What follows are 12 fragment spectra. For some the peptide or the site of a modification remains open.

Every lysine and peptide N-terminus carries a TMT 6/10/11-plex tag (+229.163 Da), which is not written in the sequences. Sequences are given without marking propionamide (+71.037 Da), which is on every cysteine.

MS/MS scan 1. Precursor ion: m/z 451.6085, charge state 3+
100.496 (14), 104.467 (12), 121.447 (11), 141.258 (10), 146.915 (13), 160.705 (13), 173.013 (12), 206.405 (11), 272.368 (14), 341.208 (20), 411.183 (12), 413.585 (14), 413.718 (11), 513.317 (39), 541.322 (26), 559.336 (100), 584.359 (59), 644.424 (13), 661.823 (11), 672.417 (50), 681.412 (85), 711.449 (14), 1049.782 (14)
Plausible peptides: {"LESLPAQLPR": 0.90}
Modified residues: only the fixed ones | Elemental formula: C58[13C]4H106N15[15N]O17 | Calculated mass: 1351.8026 Da | Precursor error: +0.8 ppm | Organism: Mus musculus | Residues the ladder does not order: L1-S3, Q7-R10
Identified fragments:
y6(2+)	341.208
y4	513.317
b3-H2O	541.322
b3	559.336
y5	584.359
a4	644.424
b4	672.417
y6	681.412

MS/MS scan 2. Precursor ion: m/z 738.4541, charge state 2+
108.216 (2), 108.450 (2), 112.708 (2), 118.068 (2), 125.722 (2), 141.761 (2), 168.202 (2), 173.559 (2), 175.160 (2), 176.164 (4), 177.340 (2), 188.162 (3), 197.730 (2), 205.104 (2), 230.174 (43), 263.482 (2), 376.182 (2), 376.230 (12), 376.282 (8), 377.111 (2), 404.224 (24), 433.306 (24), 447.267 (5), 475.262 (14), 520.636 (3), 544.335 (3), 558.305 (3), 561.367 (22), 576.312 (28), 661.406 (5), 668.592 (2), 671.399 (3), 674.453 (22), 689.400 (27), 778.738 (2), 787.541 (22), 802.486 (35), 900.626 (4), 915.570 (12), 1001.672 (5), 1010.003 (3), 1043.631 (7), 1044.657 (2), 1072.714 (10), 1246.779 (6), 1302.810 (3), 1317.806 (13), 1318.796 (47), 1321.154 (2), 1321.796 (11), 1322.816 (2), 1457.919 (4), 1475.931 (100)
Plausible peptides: {"CATILLQGK": 0.99}
Modified residues: only the fixed ones | Elemental formula: C60[13C]8H120N14[15N]2O17S | Calculated mass: 1474.8947 Da | Precursor error: -0.7 ppm | Organism: Mus musculus | Residues the ladder does not order: none
Identified fragments:
tag ion	230.174
a1	376.230
y1	376.282
b1	404.224
y2	433.306
a2	447.267
b2	475.262
y3-NH3	544.335
b3-H2O	558.305
y3	561.367
b3	576.312
a4	661.406
y4	674.453
b4	689.400
y5	787.541
b5	802.486
y6	900.626
b6	915.570
y7	1001.672
b7	1043.631
y8	1072.714
precursor	1475.931

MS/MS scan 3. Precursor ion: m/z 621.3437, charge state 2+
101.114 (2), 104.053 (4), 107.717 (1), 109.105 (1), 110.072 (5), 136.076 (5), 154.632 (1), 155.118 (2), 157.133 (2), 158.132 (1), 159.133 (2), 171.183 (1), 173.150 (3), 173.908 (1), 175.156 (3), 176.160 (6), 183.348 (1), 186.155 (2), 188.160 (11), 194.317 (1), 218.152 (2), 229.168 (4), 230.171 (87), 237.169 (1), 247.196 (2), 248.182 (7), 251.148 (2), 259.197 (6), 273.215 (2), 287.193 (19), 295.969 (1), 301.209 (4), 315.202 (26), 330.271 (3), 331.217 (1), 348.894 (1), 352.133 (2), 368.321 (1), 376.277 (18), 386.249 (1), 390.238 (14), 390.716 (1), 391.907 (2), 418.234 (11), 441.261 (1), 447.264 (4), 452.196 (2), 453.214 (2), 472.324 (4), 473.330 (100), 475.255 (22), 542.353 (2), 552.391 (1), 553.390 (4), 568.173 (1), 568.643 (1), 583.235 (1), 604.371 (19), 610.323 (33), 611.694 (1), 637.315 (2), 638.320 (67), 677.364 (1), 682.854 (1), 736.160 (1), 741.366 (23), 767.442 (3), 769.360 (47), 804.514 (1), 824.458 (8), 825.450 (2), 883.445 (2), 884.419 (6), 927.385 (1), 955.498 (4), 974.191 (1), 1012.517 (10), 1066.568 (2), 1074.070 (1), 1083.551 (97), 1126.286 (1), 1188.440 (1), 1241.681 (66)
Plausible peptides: {"GMGYMPK": 0.99}
Modified residues: only the fixed ones | Elemental formula: C50[13C]8H94N10[15N]2O13S2 | Calculated mass: 1240.6714 Da | Precursor error: +1.2 ppm | Residues the ladder does not order: none
Identified fragments:
immonium M	104.053
immonium Y	136.076
tag ion	230.171
a1	259.197
b1	287.193
internal MGY	352.133
y1	376.277
a2	390.238
b2	418.234
a3	447.264
y2	473.330
b3	475.255
y3	604.371
a4	610.323
b4	638.320
a5	741.366
y4	767.442
b5	769.360
y5	824.458
y6	955.498
precursor	1241.681

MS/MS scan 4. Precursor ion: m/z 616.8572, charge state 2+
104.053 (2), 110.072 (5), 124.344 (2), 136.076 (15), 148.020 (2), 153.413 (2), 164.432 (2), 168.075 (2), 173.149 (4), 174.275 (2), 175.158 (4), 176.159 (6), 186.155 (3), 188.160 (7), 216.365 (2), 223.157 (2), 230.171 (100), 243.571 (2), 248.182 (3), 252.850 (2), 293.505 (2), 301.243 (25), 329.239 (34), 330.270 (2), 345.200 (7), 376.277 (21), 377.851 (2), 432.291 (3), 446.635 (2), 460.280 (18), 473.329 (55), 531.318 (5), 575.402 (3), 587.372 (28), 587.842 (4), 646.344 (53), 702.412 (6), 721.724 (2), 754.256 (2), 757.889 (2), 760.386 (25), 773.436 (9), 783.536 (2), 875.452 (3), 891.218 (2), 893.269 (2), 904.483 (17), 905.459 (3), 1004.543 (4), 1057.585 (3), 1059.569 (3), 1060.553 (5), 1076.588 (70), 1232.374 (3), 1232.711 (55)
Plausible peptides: {"VMADNPK": 0.99}
Modified residues: only the fixed ones | Elemental formula: C48[13C]8H95N11[15N]2O15S | Calculated mass: 1231.7000 Da | Precursor error: -0.2 ppm | Organism: Mus musculus | Residues the ladder does not order: none
Identified fragments:
immonium M	104.053
tag ion	230.171
a1	301.243
b1	329.239
y1	376.277
b2	460.280
y2	473.329
b3	531.318
y3	587.372
b4	646.344
b5	760.386
y5	773.436
y6	904.483
precursor	1232.711

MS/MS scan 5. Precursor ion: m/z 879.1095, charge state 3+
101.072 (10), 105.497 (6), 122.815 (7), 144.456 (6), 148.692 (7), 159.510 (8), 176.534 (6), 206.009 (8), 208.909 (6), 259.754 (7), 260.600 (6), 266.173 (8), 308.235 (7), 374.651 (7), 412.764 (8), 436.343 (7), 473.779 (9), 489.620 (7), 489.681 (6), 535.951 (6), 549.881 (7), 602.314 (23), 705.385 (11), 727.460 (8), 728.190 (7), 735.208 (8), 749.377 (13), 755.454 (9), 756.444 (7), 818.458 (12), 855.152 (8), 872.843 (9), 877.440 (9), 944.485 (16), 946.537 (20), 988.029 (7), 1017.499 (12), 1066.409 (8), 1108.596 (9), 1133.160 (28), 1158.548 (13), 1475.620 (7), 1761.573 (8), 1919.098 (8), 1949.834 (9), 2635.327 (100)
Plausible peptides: {"SICTLQITDTTGSHQFPAMQR": 0.90}
Modified residues: only the fixed ones | Elemental formula: C109[13C]4H184N31[15N]O36S2 | Calculated mass: 2634.3097 Da | Precursor error: -1.1 ppm | Organism: Mus musculus | Residues the ladder does not order: S1-T4, I7-T11, G12-H14, P17-R21
Identified fragments:
immonium Q	101.072
y5	602.314
b4	705.385
y6	749.377
b5	818.458
y7	877.440
b6	946.537
b16(2+)	1017.499
y10	1158.548
precursor	2635.327

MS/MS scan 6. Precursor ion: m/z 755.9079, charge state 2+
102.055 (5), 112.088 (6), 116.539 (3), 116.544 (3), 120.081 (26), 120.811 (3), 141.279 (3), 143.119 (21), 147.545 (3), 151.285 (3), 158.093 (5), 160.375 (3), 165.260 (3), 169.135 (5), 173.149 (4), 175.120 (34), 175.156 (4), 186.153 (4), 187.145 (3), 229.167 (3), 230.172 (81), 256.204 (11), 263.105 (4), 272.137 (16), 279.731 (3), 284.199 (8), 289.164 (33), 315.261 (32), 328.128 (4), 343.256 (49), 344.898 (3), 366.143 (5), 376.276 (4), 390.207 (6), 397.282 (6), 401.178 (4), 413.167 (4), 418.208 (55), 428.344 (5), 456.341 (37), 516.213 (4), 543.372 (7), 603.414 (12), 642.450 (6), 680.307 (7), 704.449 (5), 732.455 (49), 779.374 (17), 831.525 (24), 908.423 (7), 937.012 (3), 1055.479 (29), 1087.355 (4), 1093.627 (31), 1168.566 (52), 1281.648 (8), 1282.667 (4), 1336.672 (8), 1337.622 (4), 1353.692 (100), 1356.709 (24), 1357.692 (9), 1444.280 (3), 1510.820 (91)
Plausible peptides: {"ILFEVFDENR": 0.50, "LLFEVFDENR": 0.50}
I/L variants: identical fragment masses.
Identified fragments (best match):
immonium E	102.055
immonium R-NH3	112.088
immonium F	120.081
y1-NH3	158.093
y1	175.120
tag ion	230.172
internal FD	263.105
y2-NH3	272.137
y2	289.164
a1	315.261
b1	343.256
internal LFE	390.207
y3-NH3	401.178
y3	418.208
a2	428.344
b2	456.341
y4-NH3	516.213
b3	603.414
y5	680.307
b4	732.455
y6	779.374
b5	831.525
y7	908.423
y8	1055.479
b7	1093.627
y9	1168.566
precursor	1510.820

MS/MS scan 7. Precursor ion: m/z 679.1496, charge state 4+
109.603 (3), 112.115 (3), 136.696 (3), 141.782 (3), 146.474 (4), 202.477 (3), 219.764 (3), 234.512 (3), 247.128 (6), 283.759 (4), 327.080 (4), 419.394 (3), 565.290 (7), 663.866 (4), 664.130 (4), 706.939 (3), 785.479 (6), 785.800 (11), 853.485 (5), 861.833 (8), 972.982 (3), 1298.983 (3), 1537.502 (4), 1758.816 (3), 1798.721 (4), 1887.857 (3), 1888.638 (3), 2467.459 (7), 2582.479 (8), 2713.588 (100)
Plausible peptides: {"KGPASPTRPAAPRPTEAPLLDL": 0.60}
Identified fragments:
y2	247.128
b20	2467.459
b21	2582.479
precursor	2713.588

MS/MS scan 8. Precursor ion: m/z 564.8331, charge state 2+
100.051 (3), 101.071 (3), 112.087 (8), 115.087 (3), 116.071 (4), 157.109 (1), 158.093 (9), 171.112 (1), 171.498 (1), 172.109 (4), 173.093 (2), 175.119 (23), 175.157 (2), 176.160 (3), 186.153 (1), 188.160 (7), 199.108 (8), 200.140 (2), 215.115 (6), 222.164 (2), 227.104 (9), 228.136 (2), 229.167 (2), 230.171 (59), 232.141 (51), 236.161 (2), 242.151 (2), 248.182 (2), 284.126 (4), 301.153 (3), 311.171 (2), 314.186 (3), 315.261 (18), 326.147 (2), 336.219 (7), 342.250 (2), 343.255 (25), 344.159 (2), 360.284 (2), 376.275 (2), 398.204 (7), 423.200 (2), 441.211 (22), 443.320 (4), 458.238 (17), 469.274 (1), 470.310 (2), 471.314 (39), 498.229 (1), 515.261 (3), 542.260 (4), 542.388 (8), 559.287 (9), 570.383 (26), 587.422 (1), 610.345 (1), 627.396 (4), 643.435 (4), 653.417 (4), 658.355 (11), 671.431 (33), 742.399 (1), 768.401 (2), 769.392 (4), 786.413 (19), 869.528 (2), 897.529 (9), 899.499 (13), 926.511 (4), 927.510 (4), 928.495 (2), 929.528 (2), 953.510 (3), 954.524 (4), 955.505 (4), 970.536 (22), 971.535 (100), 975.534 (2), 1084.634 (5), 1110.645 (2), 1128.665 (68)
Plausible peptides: {"LQVTPEGR": 0.99}
Modified residues: only the fixed ones | Elemental formula: C46[13C]4H86N13[15N]O15 | Calculated mass: 1127.6502 Da | Precursor error: +1.3 ppm | Organism: Mus musculus | Residues the ladder does not order: P5-E6
Identified fragments:
immonium Q	101.071
immonium R-NH3	112.087
y1-H2O	157.109
y1-NH3	158.093
internal TP-CO	171.112
y1	175.119
internal TP	199.108
internal QV-CO	200.140
y2-NH3	215.115
internal PE	227.104
internal QV	228.136
tag ion	230.171
y2	232.141
internal PEG	284.126
a1	315.261
b1	343.255
y3-NH3	344.159
y4-NH3	441.211
a2	443.320
y4	458.238
b2	471.314
y5-NH3	542.260
a3	542.388
y5	559.287
b3	570.383
a4	643.435
b4-H2O	653.417
y6	658.355
b4	671.431
y7-H2O	768.401
y7-NH3	769.392
y7	786.413
a6	869.528
b6	897.529
precursor	1128.665

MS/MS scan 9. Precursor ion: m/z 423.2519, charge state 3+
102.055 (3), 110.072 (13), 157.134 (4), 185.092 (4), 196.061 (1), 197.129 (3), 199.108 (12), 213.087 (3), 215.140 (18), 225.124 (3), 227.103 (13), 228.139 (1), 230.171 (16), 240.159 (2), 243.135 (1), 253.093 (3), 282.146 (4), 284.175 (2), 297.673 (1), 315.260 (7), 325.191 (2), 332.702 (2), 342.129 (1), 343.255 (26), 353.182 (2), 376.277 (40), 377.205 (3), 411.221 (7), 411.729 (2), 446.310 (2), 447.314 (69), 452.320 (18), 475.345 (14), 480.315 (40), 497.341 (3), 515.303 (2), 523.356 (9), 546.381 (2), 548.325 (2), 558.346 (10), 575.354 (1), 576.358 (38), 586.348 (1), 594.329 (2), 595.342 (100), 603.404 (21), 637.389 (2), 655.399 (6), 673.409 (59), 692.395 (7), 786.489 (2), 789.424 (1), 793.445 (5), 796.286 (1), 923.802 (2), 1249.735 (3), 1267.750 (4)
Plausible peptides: {"IHDPEAK": 0.99}
Modified residues: only the fixed ones | Elemental formula: C51[13C]8H96N12[15N]2O16 | Calculated mass: 1266.7338 Da | Precursor error: +0.1 ppm | Organism: Mus musculus | Residues the ladder does not order: none
Identified fragments:
immonium E	102.055
immonium H	110.072
internal DP-CO	185.092
internal PE-CO	199.108
internal DP	213.087
internal PE	227.103
tag ion	230.171
internal HD	253.093
a1	315.260
internal DPE	342.129
b1	343.255
y1	376.277
b5(2+)	411.221
y2	447.314
a2	452.320
b2	480.315
y3-H2O	558.346
y3	576.358
b3	595.342
y4-H2O	655.399
y4	673.409
b4	692.395
precursor	1267.750

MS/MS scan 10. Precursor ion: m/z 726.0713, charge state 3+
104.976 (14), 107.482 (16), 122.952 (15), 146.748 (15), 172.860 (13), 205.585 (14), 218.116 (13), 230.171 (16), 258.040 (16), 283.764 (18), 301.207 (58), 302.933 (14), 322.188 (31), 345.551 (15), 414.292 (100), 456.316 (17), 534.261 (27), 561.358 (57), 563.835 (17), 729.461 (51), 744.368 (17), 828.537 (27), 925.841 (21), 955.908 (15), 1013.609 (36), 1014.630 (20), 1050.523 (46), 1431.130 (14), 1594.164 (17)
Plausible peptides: {"VICLVGAGISTSAGIPDFR": 0.90}
Modified residues: only the fixed ones | Elemental formula: C94[13C]4H163N24[15N]O28S | Calculated mass: 2175.1925 Da | Precursor error: -0.2 ppm | Organism: Mus musculus | Residues the ladder does not order: V1-L4, G6-G8, S10-I15, P16-D17, F18-R19
Identified fragments:
tag ion	230.171
y2	322.188
y4	534.261
b4	729.461
b5	828.537
b8	1013.609
y10	1050.523

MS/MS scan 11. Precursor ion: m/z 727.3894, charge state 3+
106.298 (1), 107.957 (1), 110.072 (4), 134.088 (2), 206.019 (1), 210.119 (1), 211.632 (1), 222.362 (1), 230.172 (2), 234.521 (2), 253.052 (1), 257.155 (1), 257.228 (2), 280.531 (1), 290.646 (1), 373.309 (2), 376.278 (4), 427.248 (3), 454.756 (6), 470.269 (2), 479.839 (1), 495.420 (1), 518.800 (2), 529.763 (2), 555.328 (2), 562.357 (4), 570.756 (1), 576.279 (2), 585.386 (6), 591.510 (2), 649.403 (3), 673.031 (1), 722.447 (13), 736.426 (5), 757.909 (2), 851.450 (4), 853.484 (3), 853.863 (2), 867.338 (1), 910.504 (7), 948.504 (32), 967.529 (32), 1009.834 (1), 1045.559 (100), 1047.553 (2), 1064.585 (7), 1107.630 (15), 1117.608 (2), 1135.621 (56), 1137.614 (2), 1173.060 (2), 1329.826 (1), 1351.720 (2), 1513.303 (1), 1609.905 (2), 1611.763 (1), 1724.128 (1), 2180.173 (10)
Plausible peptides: {"LLEHMGGPAPPDSSWK": 0.99}
Modified residues: only the fixed ones | Elemental formula: C93[13C]8H156N22[15N]2O27S | Calculated mass: 2179.1502 Da | Precursor error: -1.7 ppm | Organism: Mus musculus | Residues the ladder does not order: L1-E3
Identified fragments:
immonium H	110.072
tag ion	230.172
y1	376.278
b5(2+)	427.248
y2	562.357
b3	585.386
b4	722.447
y4	736.426
y5	851.450
b5	853.484
b6	910.504
y6	948.504
b7	967.529
y7	1045.559
b8	1064.585
a9	1107.630
b9-H2O	1117.608
b9	1135.621
precursor	2180.173

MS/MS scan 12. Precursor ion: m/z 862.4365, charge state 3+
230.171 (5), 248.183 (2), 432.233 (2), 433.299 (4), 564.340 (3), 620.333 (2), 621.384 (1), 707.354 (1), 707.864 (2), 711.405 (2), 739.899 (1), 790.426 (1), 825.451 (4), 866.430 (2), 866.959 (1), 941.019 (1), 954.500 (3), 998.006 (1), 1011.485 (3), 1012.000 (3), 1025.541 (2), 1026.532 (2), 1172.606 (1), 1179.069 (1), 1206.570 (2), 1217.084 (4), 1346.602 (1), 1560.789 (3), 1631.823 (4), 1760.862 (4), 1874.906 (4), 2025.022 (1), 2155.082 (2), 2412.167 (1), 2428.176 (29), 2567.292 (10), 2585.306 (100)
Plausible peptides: {"SDEGKYTCFAENFMGK": 0.99}
Modified residues: only the fixed ones | Elemental formula: C106[13C]12H180N23[15N]3O34S2 | Calculated mass: 2584.2910 Da | Precursor error: -1.3 ppm | Organism: Mus musculus | Residues the ladder does not order: S1-D2, G4-T7, G15-K16
Identified fragments:
tag ion	230.171
b2	432.233
y2	433.299
y3	564.340
b7(2+)	620.333
b8(2+)	707.354
y4	711.405
y5	825.451
y6	954.500
b13(2+)	1011.485
y7	1025.541
y8	1172.606
b9	1560.789
b10	1631.823
b11	1760.862
b12	1874.906
y13	2025.022
precursor	2585.306

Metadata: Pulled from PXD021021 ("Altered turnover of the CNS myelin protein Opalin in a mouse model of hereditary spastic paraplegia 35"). Sample species: Mus musculus. Protein cleavage by trypsin. The spectra were recorded on LTQ Orbitrap Velos. The software merged each recognised isotope cluster into one peak at charge 1.